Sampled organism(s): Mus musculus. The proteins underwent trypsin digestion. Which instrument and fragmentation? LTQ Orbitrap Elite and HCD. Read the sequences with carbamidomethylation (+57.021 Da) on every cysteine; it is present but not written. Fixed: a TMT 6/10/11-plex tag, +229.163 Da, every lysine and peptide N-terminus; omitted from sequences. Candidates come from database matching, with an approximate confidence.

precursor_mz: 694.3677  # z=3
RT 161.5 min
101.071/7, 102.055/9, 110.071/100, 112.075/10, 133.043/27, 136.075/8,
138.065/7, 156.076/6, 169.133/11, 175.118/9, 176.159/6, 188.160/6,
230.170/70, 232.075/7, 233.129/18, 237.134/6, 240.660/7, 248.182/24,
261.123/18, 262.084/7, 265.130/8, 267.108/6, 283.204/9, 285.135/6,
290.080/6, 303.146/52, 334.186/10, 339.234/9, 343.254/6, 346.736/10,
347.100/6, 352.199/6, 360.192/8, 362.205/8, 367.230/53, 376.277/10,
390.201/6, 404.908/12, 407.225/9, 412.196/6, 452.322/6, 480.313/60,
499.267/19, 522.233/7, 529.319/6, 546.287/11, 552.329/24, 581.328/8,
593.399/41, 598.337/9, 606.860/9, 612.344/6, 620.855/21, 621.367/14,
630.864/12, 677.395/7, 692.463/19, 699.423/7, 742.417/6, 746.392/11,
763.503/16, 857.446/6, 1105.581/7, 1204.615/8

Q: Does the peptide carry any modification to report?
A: No modification to report.

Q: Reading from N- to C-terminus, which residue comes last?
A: It is phenylalanine (F).

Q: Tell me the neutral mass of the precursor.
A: 2080.081 Da = 3 × (m/z − 1.00728).

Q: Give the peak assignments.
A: 303.146 y2 +HF; 499.267 y4 +PV; 598.337 y5 +V; 367.230 b1 +H; 480.313 b2 +I; 240.660 b2²⁺; 593.399 b3 +I; 692.463 b4 +V; 346.736 b4²⁺; 763.503 b5 +A; 285.135 y2-H2O; 339.234 a1; 452.322 a2; 232.075 internal AC; 233.129 internal PY-CO; 237.134 internal VH; 261.123 internal PY; 262.084 internal CE-CO; 290.080 internal CE; 334.186 internal PVH; 347.100 internal CEG; 360.192 internal PYV; 102.055 imm E; 110.071 imm H; 133.043 imm C(cam); 136.075 imm Y; 230.170 cleaved tag

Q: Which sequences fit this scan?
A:
  HIIVACEGNPYVPVHF 99%

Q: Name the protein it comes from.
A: Ribonuclease pancreatic (Rnase1, P00683), residues 130 to 145; it is shared, with other genes numbering 2.

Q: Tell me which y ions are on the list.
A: y2, y4 and y5.

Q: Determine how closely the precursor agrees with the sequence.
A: +2.2 ppm, based on a calculated m/z of 694.3662.